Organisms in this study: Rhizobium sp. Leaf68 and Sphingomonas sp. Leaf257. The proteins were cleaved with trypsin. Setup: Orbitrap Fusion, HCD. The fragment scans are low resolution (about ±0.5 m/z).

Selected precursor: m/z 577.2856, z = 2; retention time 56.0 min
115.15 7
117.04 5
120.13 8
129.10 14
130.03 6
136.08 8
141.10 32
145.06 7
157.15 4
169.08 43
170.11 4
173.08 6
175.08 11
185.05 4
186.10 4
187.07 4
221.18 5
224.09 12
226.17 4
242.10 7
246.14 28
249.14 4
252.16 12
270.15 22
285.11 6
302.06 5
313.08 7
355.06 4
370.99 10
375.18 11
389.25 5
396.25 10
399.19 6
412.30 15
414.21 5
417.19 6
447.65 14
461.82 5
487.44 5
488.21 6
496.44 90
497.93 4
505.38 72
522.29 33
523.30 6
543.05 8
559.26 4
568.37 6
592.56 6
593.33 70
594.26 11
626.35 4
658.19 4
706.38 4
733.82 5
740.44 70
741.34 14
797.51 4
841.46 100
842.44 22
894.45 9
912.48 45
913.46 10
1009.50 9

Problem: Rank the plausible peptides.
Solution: GSPATFAFEAR
Reliability: 0.99

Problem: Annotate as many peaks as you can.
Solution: 175.08 y(1) +R; 246.14 y(2) +A; 375.18 y(3) +E; 522.29 y(4) +F; 593.33 y(5) +A; 740.44 y(6) +F; 370.99 y(6)²⁺; 841.46 y(7) +T; 912.48 y(8) +A; 1009.50 y(9) +P; 505.38 y(9)²⁺; 145.06 b(2) +GS; 242.10 b(3) +P; 313.08 b(4) +A; 414.21 b(5) +T; 157.15 y(1)-H2O; 412.30 y(7)-H2O²⁺; 894.45 y(8)-H2O; 496.44 y(9)-H2O²⁺; 224.09 b(3)-H2O; 396.25 b(5)-H2O; 117.04 a(2); 285.11 a(4); 568.37 prec-H2O²⁺; 120.13 F immonium; 523.30 y(4) isotope; 594.26 y(5) isotope; 741.34 y(6) isotope; 842.44 y(7) isotope; 913.46 y(8) isotope